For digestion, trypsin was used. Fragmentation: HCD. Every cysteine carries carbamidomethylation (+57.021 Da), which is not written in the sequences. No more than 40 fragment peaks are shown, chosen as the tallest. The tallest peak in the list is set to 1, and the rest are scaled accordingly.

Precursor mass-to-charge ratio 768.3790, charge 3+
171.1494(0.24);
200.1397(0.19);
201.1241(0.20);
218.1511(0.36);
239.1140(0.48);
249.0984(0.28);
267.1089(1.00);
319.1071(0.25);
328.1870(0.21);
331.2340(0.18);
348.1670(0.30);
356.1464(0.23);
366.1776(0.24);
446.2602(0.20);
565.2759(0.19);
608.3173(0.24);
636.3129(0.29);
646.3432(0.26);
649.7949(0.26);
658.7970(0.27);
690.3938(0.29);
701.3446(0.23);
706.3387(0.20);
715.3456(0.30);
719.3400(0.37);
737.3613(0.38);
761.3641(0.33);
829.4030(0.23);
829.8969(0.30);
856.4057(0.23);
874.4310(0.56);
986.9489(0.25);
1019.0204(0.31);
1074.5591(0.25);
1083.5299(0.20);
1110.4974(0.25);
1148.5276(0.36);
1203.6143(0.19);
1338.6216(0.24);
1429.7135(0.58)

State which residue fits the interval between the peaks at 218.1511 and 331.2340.
Gap 113.0829: leucine or isoleucine (L/I), residue mass 113.0841.

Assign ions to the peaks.
218.1511,y2 +AK
331.2340,y3 +L
446.2602,y4 +D
646.3432,y6 +AE
761.3641,y7 +D
1074.5591,y10 +SII
1203.6143,y11 +E
1429.7135,y13 +PE
1019.0204,y19++
1083.5299,y20++ +E
267.1089,b2 +HE
366.1776,b3 +V
565.2759,b5 +AQ
636.3129,b6 +A
737.3613,b7 +T
874.4310,b8 +H
658.7970,b12++
715.3456,b13++ +I
829.4030,b15++ +ID
986.9489,b18++ +AED
200.1397,y2-H2O
201.1241,y2-NH3
249.0984,b2-H2O
348.1670,b3-H2O
719.3400,b7-H2O
856.4057,b8-H2O
649.7949,b12-H2O++
706.3387,b13-H2O++
239.1140,a2
608.3173,a6
356.1464,internal PEE

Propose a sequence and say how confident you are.
HEVAQATHPEESIIDAEDLAK
Confidence: 0.99

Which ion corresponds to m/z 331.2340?
The annotation at m/z 331.2340 is y3, which stands for the last 3 residues (LAK), charge 1+.